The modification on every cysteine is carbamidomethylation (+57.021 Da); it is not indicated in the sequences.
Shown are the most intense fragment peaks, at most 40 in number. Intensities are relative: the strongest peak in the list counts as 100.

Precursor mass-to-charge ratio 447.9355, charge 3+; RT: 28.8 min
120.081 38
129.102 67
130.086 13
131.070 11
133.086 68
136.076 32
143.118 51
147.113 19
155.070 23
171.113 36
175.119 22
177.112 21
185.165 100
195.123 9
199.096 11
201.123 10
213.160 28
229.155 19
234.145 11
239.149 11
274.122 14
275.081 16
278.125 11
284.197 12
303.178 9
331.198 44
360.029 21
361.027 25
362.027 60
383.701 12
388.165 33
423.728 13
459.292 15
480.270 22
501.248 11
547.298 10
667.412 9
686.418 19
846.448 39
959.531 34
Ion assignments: 147.113 = y1, 234.145 = y2, 331.198 = y3, 459.292 = y4, 686.418 = y6, 846.448 = y7, 423.728 = y7(2+), 959.531 = y8, 480.270 = y8(2+), 213.160 = b2, 284.197 = b3, 129.102 = y1-H2O, 130.086 = y1-NH3, 185.165 = a2, 388.165 = int. LCN, 501.248 = int. LCNL
Peptide: LVAVLCNLKPSK [99%]
Modifications: only the fixed ones
Theoretical neutral mass: 1340.7850 Da
Error: -0.2 ppm
Explained intensity: 47%
Bond coverage: 9 of 11
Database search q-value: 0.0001
From protein: Tyrosine--tRNA ligase (TyrRS, Q9VV60)
Position in protein: 418-429
Taxon: Drosophila melanogaster
Order not shown by the fragments: L1-V2, N7-L8

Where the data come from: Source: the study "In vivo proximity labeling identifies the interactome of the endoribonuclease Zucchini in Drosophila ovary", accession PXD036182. The sample was prepared from Drosophila melanogaster. The sample: material: ovary; genotype: transgenic Zucchini-TurboID; treatment: bait: Zucchini-TurboID; extract: streptavidin-enriched biotinylated peptides. Proteins were digested with trypsin. MS instrument: Orbitrap Eclipse | fragmentation: HCD.